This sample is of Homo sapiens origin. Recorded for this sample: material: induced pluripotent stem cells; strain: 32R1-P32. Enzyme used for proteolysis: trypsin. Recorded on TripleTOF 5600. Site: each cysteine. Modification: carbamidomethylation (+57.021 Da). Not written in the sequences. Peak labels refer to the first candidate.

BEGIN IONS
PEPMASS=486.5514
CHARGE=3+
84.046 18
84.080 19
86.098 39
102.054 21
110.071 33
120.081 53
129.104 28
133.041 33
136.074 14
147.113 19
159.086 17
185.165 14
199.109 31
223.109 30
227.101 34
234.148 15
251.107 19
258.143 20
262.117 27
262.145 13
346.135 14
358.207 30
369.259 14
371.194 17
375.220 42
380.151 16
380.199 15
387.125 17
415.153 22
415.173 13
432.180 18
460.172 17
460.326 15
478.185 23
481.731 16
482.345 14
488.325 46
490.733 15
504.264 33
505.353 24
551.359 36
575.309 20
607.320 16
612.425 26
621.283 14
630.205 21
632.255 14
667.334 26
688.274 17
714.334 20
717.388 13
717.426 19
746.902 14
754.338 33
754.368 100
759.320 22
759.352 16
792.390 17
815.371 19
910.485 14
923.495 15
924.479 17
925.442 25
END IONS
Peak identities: 147.113 = y1 +K | 262.145 = y2 +D | 375.220 = y3 +L | 504.264 = y4 +E | 667.334 = y5 +Y | 754.368 = y6 +S | 490.733 = y8^2 +PE | 621.283 = y10^2 +FN | 478.185 = b4 | 129.104 = y1-H2O | 481.731 = y8-H2O^2 | 346.135 = b3-H2O | 102.054 = a1 | 84.046 = Imm-E-H2O | 84.080 = Imm-K-NH3 | 86.098 = Imm-L/I | 120.081 = Imm-F | 136.074 = Imm-Y
Peptide: ESFNPESYELDK [very high, 99%]
Chemical formula: C64H92N14O25
Monoisotopic mass: 1456.6358 Da
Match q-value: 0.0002
From protein: Selenide, water dikinase 1 (SEPHS1, P49903)
Organism: Homo sapiens
Observed mass: 1456.632 Da
Residues the ladder does not order: E1-S2, F3-N4, P5-E6